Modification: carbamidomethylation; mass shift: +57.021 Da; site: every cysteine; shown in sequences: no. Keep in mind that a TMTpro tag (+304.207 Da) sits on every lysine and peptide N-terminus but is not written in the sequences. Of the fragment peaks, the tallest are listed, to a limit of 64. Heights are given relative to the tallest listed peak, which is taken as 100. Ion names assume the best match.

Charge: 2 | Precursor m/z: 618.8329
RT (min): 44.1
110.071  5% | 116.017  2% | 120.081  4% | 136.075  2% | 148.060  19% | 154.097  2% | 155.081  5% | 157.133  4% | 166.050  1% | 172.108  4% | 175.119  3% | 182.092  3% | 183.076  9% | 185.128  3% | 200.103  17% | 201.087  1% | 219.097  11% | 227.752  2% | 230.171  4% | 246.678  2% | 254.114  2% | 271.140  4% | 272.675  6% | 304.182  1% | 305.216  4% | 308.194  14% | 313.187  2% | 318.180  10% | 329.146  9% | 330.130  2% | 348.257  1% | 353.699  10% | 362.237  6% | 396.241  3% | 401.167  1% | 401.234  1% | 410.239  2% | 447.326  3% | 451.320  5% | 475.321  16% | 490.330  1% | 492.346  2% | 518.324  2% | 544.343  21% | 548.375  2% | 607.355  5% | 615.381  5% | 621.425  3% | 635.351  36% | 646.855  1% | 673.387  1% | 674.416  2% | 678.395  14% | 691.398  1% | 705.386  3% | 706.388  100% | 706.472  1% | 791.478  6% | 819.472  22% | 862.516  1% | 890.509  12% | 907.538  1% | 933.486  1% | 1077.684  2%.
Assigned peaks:
mz,ion
706.388,b4
635.351,b3
819.472,b5
148.060,y1
200.103,internal AQ
475.321,b2
678.395,a4
890.509,b6
219.097,y2
329.146,y3-H2O
791.478,a5
362.237,b1
607.355,a3
305.216,tag ion
172.108,internal AQ-CO
271.140,internal AQA
157.133,internal AI-CO
185.128,internal AI
447.326,a2
330.130,y3-NH3
313.187,internal IAQ
401.167,y4-NH3
862.516,a6
201.087,y2-H2O
Peptide: GLCAIAQAE
ID confidence: 0.99
Modified residues: only the fixed ones
Formula: C46[13C]7H90N12[15N]2O17S
Precursor mass error: +0.6 ppm
Matched intensity: 67%
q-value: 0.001
Protein: Small ribosomal subunit protein uS3 (RPS3, P23396)
Order taken from the database: none

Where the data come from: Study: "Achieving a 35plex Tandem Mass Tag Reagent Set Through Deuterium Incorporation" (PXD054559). Sample species: Homo sapiens. Experimental condition: material: cells. The sample was digested using trypsin. How were the ions fragmented? By HCD.